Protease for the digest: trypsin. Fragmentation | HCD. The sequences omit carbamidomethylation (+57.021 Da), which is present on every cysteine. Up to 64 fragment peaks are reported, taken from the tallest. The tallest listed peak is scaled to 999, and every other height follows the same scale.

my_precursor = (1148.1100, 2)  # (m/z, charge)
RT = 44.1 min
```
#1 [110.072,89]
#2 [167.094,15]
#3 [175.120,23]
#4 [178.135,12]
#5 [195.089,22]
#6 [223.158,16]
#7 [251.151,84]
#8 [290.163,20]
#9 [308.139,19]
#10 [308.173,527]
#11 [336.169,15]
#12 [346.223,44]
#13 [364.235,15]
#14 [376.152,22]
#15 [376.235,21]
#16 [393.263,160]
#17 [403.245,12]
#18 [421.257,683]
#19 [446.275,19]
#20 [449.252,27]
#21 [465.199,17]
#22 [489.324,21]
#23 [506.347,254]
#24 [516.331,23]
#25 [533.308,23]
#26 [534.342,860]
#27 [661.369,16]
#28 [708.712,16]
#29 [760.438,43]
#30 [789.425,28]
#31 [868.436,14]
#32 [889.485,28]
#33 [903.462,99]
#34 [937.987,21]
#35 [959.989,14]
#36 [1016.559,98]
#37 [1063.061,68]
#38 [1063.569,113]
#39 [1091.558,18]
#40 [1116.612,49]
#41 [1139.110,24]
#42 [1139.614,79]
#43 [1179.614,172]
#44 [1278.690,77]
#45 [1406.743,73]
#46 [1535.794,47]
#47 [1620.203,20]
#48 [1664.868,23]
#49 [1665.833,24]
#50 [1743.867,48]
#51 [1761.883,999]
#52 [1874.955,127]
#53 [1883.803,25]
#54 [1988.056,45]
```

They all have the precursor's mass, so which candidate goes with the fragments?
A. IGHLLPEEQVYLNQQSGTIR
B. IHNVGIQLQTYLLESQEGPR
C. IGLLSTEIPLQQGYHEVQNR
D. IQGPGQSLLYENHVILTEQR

A, IGHLLPEEQVYLNQQSGTIR. Number of matched b and y ions: 22 for A, 3 for B, 3 for C and 2 for D.

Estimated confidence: secure
Marked peaks:
110.07 immonium H
167.09 internal GH-CO
175.12 y1
195.09 internal GH
223.16 internal HL-CO
251.15 internal HL
290.16 b3-H2O
308.17 b3
364.24 internal HLL
393.26 a4
403.25 b4-H2O
421.26 b4
446.28 y4
506.35 a5
516.33 b5-H2O
533.31 y5
534.34 b5
661.37 y6
760.44 b7
789.43 y7
889.49 b8
903.46 y8
937.99 y16++
1016.56 y9
1063.06 y18++
1063.57 y18++ isotope
1116.61 b10
1139.11 p-H2O++
1179.61 y10
1278.69 y11
1406.74 y12
1535.79 y13
1743.87 y15-H2O
1761.88 y15
1874.96 y16
1988.06 y17